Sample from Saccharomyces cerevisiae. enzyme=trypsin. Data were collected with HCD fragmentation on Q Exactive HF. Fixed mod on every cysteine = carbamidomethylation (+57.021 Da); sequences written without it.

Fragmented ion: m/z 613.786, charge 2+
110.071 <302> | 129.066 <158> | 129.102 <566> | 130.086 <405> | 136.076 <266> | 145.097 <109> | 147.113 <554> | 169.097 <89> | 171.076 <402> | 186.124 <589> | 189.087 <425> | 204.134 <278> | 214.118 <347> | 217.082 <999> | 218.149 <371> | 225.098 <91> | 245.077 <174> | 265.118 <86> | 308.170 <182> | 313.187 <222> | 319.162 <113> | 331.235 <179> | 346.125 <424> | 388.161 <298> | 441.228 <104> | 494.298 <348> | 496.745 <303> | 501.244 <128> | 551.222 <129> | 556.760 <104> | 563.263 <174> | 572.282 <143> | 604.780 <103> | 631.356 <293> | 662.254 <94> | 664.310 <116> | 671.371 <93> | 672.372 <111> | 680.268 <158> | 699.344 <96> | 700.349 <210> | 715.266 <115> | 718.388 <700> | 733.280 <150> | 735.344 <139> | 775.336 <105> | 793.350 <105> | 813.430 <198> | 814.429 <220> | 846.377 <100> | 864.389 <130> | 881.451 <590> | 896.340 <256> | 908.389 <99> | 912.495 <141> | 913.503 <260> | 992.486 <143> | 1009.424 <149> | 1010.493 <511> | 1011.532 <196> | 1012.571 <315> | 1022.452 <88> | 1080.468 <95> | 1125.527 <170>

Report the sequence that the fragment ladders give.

The uncharged mass of the precursor at m/z 613.786 (2+) is 1225.557 Da.

Starting from water plus a proton (19.018), the y series reads from the C-terminus:
y1 147.113: +128.095 = K
y2 218.149: +71.036 = A
y3 331.235: +113.086 = L/I
y4 494.298: +163.063 = Y
y5 631.356: +137.058 = H
y6 718.388: +87.032 = S
y7 881.451: +163.063 = Y
y8 1010.493: +129.042 = E
y9 1125.527: +115.034 = D
From the final y ion to the full peptide (MH+): 101.04 = T

b ladder from the N-terminus, baseline proton = 1.007:
b2 217.082: +216.075 = a gap that may be D + T, or E + S (this step gives no order)
b3 346.125: +129.043 = E
b? 733.280: +387.155 = residues not identified by this step
b? 896.340: +163.060 = Y
b? 1009.424: +113.084 = L/I
b? 1080.468: +71.044 = A
Difference between MH+ less water and the last b ion: 128.09 = K

This spectrum was matched to TDEYSHYLAK, which has a computed mass of 1225.562 Da. Caveat: nothing in these steps tells L from I.

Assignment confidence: 0.99
Assigned peaks: 110.07 imm(H), 129.10 y1-18, 130.09 y1-17, 136.08 imm(Y), 147.11 y1, 189.09 a2, 217.08 b2, 218.15 y2, 225.10 internal-SH, 245.08 internal-DE, 331.24 y3, 346.13 b3, 388.16 internal-YSH, 441.23 y7^2, 494.30 y4, 496.75 y8-18^2, 501.24 internal-SHYL, 551.22 internal-YSHY, 563.26 y9^2, 604.78 prec-18^2, 631.36 y5, 715.27 b6-18, 718.39 y6, 733.28 b6, 881.45 y7, 896.34 b7, 992.49 y8-18, 1009.42 b8, 1010.49 y8, 1080.47 b9, 1125.53 y9